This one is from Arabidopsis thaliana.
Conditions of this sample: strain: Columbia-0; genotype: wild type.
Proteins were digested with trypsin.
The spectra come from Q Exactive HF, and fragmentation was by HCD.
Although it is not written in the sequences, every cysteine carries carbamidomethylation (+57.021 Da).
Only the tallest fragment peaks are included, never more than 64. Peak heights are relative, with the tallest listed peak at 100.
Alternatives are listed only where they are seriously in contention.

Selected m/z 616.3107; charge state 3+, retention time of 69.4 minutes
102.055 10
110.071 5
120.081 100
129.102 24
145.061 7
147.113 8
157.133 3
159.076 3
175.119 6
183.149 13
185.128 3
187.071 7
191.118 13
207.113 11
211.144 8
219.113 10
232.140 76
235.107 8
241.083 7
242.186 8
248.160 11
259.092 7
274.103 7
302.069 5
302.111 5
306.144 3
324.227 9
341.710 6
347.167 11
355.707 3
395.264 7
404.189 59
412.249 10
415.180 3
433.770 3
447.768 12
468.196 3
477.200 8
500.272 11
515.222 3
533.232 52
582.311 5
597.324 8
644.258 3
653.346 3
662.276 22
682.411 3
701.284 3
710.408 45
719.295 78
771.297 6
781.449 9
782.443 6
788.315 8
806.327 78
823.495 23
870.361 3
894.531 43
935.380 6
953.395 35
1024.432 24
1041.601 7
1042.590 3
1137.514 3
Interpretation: LKEEPIIAFSGEEGN[Deamidated]GR (99%)
Mods: deamidation on N15
Elemental formula: C80H127N21O29
Intensity explained: 89%
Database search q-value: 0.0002
Protein: Splicing factor SF3a60 homolog (ATO, Q9FG01)
Position in protein: 120-136
Neutral mass: 1845.910 Da
Annotated peaks: 120.081 (Imm-F), 719.295 (y7), 806.327 (y8), 232.140 (y2), 404.189 (y4), 533.232 (y5), 710.408 (b6), 894.531 (b8), 953.395 (y9), 1024.432 (y10), 823.495 (b7), 662.276 (y6), 191.118 (int(AF-CO)), 183.149 (int(PI-CO)), 447.768 (b8^2), 500.272 (b4), 347.167 (y3), 207.113 (int(FS-CO)), 219.113 (int(AF)), 102.055 (Imm-E), 412.249 (b7^2), 324.227 (int(PII)), 597.324 (b5), 211.144 (int(PI)), 235.107 (int(FS)), 242.186 (b2), 788.315 (y8-H2O), 477.200 (y9^2), 395.264 (int(PIIA)), 1041.601 (b9), 187.071 (int(GE)), 274.103 (int(SGE)), 259.092 (int(EE)), 241.083 (int(EE-H2O)), 145.061 (int(SG)), 935.380 (y9-H2O), 175.119 (y1), 185.128 (int(IA)), 468.196 (y9-H2O^2), 515.222 (y5-H2O), 1137.514 (y11), 355.707 (b6^2), 306.144 (int(AFS)), 159.076 (int(GE-CO)), 701.284 (y7-H2O), 682.411 (a6), 157.133 (int(IA-CO)), 644.258 (y6-H2O)